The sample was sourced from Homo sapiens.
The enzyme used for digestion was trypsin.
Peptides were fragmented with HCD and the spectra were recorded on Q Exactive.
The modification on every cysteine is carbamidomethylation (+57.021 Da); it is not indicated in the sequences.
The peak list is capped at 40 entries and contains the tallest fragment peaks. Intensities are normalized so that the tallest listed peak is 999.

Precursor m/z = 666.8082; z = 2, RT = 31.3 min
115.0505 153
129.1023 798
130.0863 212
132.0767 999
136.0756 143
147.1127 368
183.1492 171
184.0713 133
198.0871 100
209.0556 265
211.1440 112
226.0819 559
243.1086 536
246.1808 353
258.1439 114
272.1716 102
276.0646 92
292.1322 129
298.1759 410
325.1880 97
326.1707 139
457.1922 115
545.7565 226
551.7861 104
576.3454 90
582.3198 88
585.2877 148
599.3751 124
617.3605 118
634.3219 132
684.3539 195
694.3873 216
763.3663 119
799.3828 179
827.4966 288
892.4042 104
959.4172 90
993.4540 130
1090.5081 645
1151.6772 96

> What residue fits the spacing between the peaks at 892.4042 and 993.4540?
Spacing 101.0498 -> threonine (T), residue mass 101.0477.

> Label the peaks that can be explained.
226.08 -> b2-NH3, 243.11 -> b2, 292.13 -> y2, 457.19 -> int PTEE, 545.76 -> y9(2+), 585.29 -> int PTEEK, 634.32 -> y5, 684.35 -> int PTEEKV, 763.37 -> y6, 892.40 -> y7, 993.45 -> y8, 1090.51 -> y9

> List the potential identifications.
- NQPTEEKVDCI [confident, 99%]

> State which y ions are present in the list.
y2, y5, y6, y7, y8 and y9.

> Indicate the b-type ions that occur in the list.
b2.

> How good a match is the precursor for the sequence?
The m/z should be 666.8086 in theory, so the error is -0.7 ppm.

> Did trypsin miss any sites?
Yes, 1; the enzyme did not cut after K7.